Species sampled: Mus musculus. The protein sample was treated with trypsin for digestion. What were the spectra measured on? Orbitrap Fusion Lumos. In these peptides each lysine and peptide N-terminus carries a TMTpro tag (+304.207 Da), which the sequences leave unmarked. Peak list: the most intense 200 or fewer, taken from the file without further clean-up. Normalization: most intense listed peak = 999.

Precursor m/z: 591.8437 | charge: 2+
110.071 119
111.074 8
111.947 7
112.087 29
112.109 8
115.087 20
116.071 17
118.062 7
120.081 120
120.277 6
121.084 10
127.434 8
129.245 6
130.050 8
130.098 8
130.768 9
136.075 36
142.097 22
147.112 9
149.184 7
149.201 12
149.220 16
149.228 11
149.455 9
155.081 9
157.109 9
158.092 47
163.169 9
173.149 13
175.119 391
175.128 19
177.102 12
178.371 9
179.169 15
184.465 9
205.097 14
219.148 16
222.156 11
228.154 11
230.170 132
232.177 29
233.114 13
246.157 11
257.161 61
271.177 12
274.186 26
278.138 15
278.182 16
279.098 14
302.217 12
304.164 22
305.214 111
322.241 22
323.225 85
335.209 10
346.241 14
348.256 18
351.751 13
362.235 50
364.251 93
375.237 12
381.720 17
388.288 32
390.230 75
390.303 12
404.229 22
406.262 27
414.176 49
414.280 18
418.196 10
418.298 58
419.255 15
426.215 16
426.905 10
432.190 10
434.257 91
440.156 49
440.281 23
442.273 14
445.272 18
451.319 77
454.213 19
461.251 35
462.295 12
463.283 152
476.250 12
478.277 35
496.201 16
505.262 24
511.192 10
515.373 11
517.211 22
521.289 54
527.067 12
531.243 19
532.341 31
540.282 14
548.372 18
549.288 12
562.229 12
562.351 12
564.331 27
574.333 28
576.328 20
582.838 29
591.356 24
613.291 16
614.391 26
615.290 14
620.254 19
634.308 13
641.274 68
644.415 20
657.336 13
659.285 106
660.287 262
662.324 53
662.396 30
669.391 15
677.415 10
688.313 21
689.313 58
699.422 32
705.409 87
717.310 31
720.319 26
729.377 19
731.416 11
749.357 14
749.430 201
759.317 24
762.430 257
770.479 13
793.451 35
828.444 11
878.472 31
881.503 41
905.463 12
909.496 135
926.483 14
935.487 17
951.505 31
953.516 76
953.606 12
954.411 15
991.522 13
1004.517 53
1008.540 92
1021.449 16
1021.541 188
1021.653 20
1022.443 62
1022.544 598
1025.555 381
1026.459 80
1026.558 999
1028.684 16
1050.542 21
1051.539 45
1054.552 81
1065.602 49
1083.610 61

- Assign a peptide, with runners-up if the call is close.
  ESAIGFVR (0.98)

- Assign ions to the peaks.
  112.087 -> imm. R-NH3, 120.081 -> imm. F, 121.084 -> imm. F isotope, 157.109 -> y1-H2O, 158.092 -> y1-NH3, 175.119 -> y1, 257.161 -> y2-NH3, 274.186 -> y2, 304.164 -> internal-GFV, 305.214 -> tag ion, 404.229 -> y3-NH3, 406.262 -> a1, 434.257 -> b1, 461.251 -> y4-NH3, 478.277 -> y4, 521.289 -> b2, 564.331 -> a3, 574.333 -> y5-NH3, 582.838 -> precursor-H2O^2, 662.396 -> y6, 677.415 -> a4, 705.409 -> b4, 731.416 -> y7-H2O, 749.430 -> y7, 762.430 -> b5, 881.503 -> a6, 909.496 -> b6